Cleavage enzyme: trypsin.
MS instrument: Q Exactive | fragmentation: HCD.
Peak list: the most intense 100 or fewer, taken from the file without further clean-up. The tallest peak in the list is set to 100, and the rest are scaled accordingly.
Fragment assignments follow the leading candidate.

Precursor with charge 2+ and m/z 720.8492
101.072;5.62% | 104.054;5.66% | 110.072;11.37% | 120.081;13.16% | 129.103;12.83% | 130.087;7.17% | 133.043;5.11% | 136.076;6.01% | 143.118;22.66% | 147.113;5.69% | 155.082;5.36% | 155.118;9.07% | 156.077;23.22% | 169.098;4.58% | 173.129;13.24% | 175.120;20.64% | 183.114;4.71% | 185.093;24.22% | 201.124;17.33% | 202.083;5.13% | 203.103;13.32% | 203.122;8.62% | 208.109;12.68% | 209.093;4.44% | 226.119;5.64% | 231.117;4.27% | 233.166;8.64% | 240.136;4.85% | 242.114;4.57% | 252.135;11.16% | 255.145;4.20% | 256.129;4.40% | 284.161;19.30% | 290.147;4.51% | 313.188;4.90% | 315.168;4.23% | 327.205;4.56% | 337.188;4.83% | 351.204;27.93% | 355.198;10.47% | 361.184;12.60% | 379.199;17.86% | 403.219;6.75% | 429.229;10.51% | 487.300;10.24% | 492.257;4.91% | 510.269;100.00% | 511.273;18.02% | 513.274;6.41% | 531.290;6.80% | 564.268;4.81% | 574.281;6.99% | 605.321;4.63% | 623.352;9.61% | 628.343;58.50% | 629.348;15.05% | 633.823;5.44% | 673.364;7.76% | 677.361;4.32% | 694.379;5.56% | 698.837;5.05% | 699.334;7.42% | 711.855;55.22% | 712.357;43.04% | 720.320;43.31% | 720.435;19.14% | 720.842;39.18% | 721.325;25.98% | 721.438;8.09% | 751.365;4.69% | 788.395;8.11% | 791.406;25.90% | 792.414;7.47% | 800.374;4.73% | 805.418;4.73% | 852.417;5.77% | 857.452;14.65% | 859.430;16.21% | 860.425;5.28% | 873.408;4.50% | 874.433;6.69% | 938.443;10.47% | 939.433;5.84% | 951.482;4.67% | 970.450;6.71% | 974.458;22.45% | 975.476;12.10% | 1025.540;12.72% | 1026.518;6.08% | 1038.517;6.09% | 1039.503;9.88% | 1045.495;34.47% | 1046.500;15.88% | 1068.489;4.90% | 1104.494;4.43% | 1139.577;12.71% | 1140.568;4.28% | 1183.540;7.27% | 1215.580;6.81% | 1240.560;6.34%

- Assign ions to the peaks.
  175.120 y1 +R, 290.147 y2 +D, 361.184 y3 +A, 531.290 y5 +GI, 628.343 y6 +P, 791.406 y7 +Y, 938.443 y8 +M[Oxidation], 1183.540 y11 +GST, 1240.560 y12 +G, 201.124 b2 +LS, 315.168 b4 +GG, 183.114 b2-H2O, 240.136 b3-H2O, 173.129 a2, 720.842 prec(2+), 202.083 internal SGG, 104.054 immonium M, 136.076 immonium Y, 629.348 y6+i, 792.414 y7+i

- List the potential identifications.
  LSGGSTM[Oxidation]YPGIADR - almost certain, 99%

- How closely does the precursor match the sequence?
  Computed m/z 720.8430, giving +8.6 ppm error.

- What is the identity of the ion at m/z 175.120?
  The ion y1 accounts for m/z 175.120: the last residue (R), charge 1+.